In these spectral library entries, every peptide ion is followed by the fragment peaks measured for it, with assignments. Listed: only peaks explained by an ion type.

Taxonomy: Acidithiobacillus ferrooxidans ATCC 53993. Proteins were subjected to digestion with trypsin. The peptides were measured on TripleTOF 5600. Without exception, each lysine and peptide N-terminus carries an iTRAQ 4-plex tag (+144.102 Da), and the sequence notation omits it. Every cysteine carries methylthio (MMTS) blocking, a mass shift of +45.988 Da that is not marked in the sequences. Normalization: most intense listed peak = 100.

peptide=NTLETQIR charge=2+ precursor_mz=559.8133
231.16 ... 11.6 a1
399.23 ... 7.4 y3-NH3
473.28 ... 8.0 b3
517.31 ... 23.8 y4
602.32 ... 15.4 b4
646.35 ... 15.4 y5
686.34 ... 9.3 b5-NH3
759.44 ... 26.3 y6
860.48 ... 43.6 y7
1118.62 ... 100.0 prec
Est. probability: 99%

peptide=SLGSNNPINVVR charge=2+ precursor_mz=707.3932
204.15 ... 20.1 a1
232.14 ... 46.3 b1
325.19 ... 17.8 internal NPI
402.24 ... 27.2 b3
470.28 ... 25.6 y4-NH3
489.27 ... 30.1 b4
603.32 ... 40.4 b5
697.43 ... 89.8 y6
717.35 ... 73.7 b6
811.46 ... 58.9 y7
1012.54 ... 39.1 y9
1052.56 ... 18.2 y10-NH3
1069.57 ... 100.0 y10
1182.64 ... 63.4 y11
Est. probability: 99%

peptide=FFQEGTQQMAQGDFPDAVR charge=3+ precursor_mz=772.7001
145.11 ... 17.5 intact tag
175.12 ... 13.8 y1
213.09 ... 13.3 internal PD
230.11 ... 8.2 internal TQ
264.18 ... 8.8 a1
284.12 ... 28.3 internal PDA
292.18 ... 31.0 b1
301.12 ... 8.0 internal QGD
345.22 ... 56.2 y3
360.16 ... 10.6 internal DFP
439.24 ... 27.3 b2
460.25 ... 10.4 y4
539.30 ... 18.6 a3
540.27 ... 22.9 y5-NH3
557.31 ... 40.8 y5
567.30 ... 70.8 b3
696.34 ... 51.5 b4
704.37 ... 100.0 y6
753.38 ... 49.1 b5
819.39 ... 24.7 y7
826.42 ... 14.0 a6
836.40 ... 54.0 b6-H2O
854.42 ... 28.0 b6
876.42 ... 67.4 y8
964.46 ... 12.5 b7-H2O
982.47 ... 32.4 b7
986.48 ... 7.6 y9-H2O
987.46 ... 25.0 y9-NH3
1004.48 ... 44.7 y9
1075.52 ... 60.9 y10
1093.51 ... 12.6 b8-NH3
1110.53 ... 37.6 b8
1206.56 ... 23.4 y11
1317.58 ... 7.9 y12-NH3
Est. probability: 99%

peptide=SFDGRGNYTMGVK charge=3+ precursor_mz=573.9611
136.08 ... 24.3 imm Y
145.11 ... 38.0 intact tag
204.15 ... 24.8 a1
274.18 ... 23.3 y1-NH3
291.22 ... 100.0 y1
379.22 ... 26.7 b2
447.30 ... 83.1 y3
494.23 ... 52.8 b3
578.35 ... 30.4 y4
679.39 ... 36.1 y5
706.33 ... 26.2 b12-H2O^2
842.46 ... 22.3 y6
861.39 ... 43.5 b7-NH3
1226.64 ... 33.3 y10
1330.62 ... 24.8 b11
1488.73 ... 23.3 y12
Est. probability: 99%

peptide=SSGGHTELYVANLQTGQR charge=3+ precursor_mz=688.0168
136.07 ... 11.8 imm Y
175.12 ... 15.8 y1
376.19 ... 10.1 b3
433.22 ... 49.9 b4
444.22 ... 22.4 y4-NH3
570.27 ... 34.3 b5
572.29 ... 18.8 y5-NH3
589.31 ... 22.7 y5
653.31 ... 31.9 b6-H2O
671.31 ... 36.2 b6
702.38 ... 25.9 y6
800.36 ... 58.5 b7
816.43 ... 48.8 y7
870.45 ... 14.1 y8-NH3
885.45 ... 16.3 a8
887.47 ... 100.0 y8
895.42 ... 23.3 b8-H2O
913.44 ... 77.5 b8
986.54 ... 61.0 y9
1076.51 ... 12.9 b9
1149.59 ... 57.9 y10
1262.66 ... 30.1 y11
Est. probability: 99%